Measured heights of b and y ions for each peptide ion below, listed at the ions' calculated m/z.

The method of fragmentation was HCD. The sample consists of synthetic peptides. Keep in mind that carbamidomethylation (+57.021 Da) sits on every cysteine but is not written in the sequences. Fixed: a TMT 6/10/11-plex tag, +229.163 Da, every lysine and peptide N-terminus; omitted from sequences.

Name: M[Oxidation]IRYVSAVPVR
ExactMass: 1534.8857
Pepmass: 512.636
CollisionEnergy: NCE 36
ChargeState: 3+
mz_values: [175.119, 186.124, 271.176, 274.187, 323.699, 371.240, 377.206, 405.231, 470.309, 498.281, 523.809, 533.799, 541.346, 580.351, 583.334, 628.378, 631.860, 681.394, 727.446, 890.509]
intensity_values: [100, 2, 2, 5, 5, 21, 4, 2, 11, 4, 3, 15, 13, 11, 22, 92, 4, 8, 10, 9]
ann: ["y1", "y3²⁺", "y5²⁺", "y2", "b3²⁺", "y3", "b1", "b4²⁺", "y4", "b6²⁺", "y9²⁺", "b7²⁺", "y5", "y10²⁺", "b8²⁺", "y6", "b9²⁺", "b10²⁺", "y7", "y8"]

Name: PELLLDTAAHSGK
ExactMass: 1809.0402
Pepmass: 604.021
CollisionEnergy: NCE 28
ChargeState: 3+
mz_values: [329.198, 364.716, 376.276, 400.235, 433.297, 450.759, 456.266, 508.272, 520.329, 569.350, 645.866, 657.388, 677.898, 682.434, 689.382, 728.425, 795.518, 799.462, 910.545, 1011.592, 1082.630, 1153.667]
intensity_values: [88, 25, 12, 8, 48, 56, 6, 4, 100, 10, 48, 39, 4, 13, 28, 12, 7, 2, 23, 4, 9, 25]
ann: ["y4²⁺", "y5²⁺", "y1", "y6²⁺", "y2", "y7²⁺", "b2", "y8²⁺", "y3", "b3", "b10²⁺", "y4", "y11²⁺", "b4", "b11²⁺", "y5", "b5", "y6", "b6", "b7", "b8", "b9"]

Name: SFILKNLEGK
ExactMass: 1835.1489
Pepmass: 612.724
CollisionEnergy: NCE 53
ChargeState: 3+
mz_values: [317.202, 376.276, 395.237, 433.297, 464.271, 524.352, 562.340, 577.355, 581.373, 675.424, 690.439, 789.467]
intensity_values: [100, 14, 3, 36, 95, 3, 16, 49, 4, 7, 18, 8]
ann: ["b1", "y1", "y5²⁺", "y2", "b2", "b5²⁺", "y3", "b3", "b6²⁺", "y4", "b4", "y5"]

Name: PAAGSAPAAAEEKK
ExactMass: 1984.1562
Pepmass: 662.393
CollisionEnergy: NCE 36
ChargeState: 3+
mz_values: [367.270, 376.276, 398.260, 431.792, 469.297, 496.313, 531.832, 567.350, 613.351, 651.395, 684.388, 686.914, 730.430, 733.534, 758.940, 794.459, 805.451, 829.978, 852.478, 923.515, 991.619, 1123.594, 1133.693, 1301.783]
intensity_values: [33, 64, 46, 34, 36, 20, 21, 18, 34, 100, 66, 19, 17, 10, 54, 38, 16, 16, 11, 11, 16, 13, 15, 27]
ann: ["y2²⁺", "y1", "b2", "y3²⁺", "b3", "y4²⁺", "y5²⁺", "y6²⁺", "b5", "y8²⁺", "b6", "y9²⁺", "y10²⁺", "y2", "y11²⁺", "y12²⁺", "b13²⁺", "y13²⁺", "b8", "b9", "y4", "b11", "y6", "y8"]

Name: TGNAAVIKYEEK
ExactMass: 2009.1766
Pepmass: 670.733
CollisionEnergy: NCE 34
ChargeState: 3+
mz_values: [331.218, 376.276, 388.239, 502.282, 505.318, 573.319, 577.845, 607.387, 634.387, 644.357, 683.921, 688.919, 719.440, 743.425, 753.440, 754.958, 797.424, 811.980, 817.961, 840.490, 856.509, 1154.682, 1267.766]
intensity_values: [32, 66, 10, 27, 56, 32, 38, 100, 84, 60, 27, 26, 28, 56, 43, 19, 69, 9, 33, 51, 24, 11, 7]
ann: ["b1", "y1", "b2", "b3", "y2", "b4", "y5²⁺", "b8²⁺", "y6²⁺", "b5", "y7²⁺", "b9²⁺", "y8²⁺", "b6", "b10²⁺", "y9²⁺", "y4", "y10²⁺", "b11²⁺", "y11²⁺", "b7", "y5", "y6"]